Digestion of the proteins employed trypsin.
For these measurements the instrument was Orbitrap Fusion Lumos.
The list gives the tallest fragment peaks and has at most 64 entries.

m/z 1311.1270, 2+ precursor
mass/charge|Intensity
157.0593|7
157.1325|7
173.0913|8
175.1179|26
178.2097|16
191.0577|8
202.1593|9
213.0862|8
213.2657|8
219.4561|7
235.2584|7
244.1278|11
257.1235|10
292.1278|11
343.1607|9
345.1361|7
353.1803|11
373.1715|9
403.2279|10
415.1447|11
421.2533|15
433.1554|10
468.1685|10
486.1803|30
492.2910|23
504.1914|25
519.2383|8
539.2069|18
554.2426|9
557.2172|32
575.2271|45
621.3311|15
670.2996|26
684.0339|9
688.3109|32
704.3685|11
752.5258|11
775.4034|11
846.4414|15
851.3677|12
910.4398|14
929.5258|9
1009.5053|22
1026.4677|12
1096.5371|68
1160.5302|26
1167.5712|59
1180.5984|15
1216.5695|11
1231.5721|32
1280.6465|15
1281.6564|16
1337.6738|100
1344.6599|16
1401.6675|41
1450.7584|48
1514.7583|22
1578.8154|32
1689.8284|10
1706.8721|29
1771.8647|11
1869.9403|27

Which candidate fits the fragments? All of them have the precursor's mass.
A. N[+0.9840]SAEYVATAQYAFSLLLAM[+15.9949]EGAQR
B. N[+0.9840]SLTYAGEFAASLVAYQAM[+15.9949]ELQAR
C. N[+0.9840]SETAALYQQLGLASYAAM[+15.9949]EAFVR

N[+0.9840]SETAALYQQLGLASYAAM[+15.9949]EAFVR (C). The number of matched b and y ions is 1 for A, 1 for B and 15 for C.

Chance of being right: 98%
Peaks accounted for: 175.1179 y1, 421.2533 y3, 492.2910 y4, 621.3311 y5, 910.4398 y8, 1160.5302 y10, 1231.5721 y11, 1344.6599 y12, 1401.6675 y13, 1514.7583 y14, 433.1554 b4, 504.1914 b5, 575.2271 b6, 688.3109 b7, 851.3677 b8, 704.3685 y6-CH4SO, 775.4034 y7-CH4SO, 846.4414 y8-CH4SO, 1009.5053 y9-CH4SO, 1096.5371 y10-CH4SO, 1167.5712 y11-CH4SO, 1337.6738 y13-CH4SO, 1450.7584 y14-CH4SO, 1578.8154 y15-CH4SO, 1706.8721 y16-CH4SO, 1869.9403 y17-CH4SO, 415.1447 b4-H2O, 486.1803 b5-H2O, 557.2172 b6-H2O, 670.2996 b7-H2O, 244.1278 int(TAA), 373.1715 int(ETAA)